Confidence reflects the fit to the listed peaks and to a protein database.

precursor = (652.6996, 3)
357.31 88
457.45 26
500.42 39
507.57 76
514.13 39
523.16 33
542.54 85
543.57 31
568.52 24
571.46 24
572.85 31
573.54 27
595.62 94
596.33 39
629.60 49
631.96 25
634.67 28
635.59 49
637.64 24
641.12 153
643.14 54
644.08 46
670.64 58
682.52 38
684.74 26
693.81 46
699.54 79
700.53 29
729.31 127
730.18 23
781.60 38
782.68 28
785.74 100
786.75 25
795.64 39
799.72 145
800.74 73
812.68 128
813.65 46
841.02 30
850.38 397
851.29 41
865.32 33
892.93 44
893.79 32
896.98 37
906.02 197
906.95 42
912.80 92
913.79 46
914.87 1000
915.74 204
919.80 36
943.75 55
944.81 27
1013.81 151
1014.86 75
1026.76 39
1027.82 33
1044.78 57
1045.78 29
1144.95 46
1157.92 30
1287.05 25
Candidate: KEEIAQLMTLEQGKPLK [0.99]
Mass error: +0.4 ppm; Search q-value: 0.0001; Stretches of unproven order: G13-K14, P15-K17
Peak assignments: 357.31 = y3 | 500.42 = b4 | 507.57 = y9++ | 523.16 = b9++ | 542.54 = y5 | 543.57 = y5 13C | 571.46 = b5 | 629.60 = y11++ | 670.64 = y6 | 682.52 = b6-NH3 | 699.54 = b6 | 700.53 = b6 13C | 729.31 = y13++ | 785.74 = y14++ | 795.64 = b7-NH3 | 799.72 = y7 | 812.68 = b7 | 813.65 = b7 13C | 850.38 = y15++ | 912.80 = y8 | 913.79 = y8 13C | 914.87 = y16++ | 943.75 = b8 | 944.81 = b8 13C | 1013.81 = y9 | 1014.86 = y9 13C | 1026.76 = b9-H2O | 1027.82 = b9-H2O 13C | 1044.78 = b9 | 1045.78 = b9 13C | 1144.95 = y10 | 1157.92 = b10

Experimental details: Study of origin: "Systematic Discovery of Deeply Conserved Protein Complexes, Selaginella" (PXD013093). The sample is from Selaginella moellendorffii. Experimental condition: run type: fraction series; material: green tissue; extract: native protein extract, size exclusion chromatography; fraction: SEC fraction 20. Digestion of the proteins employed trypsin. MS/MS acquired on Orbitrap Fusion Lumos. Fragment m/z values are accurate only to about 0.5.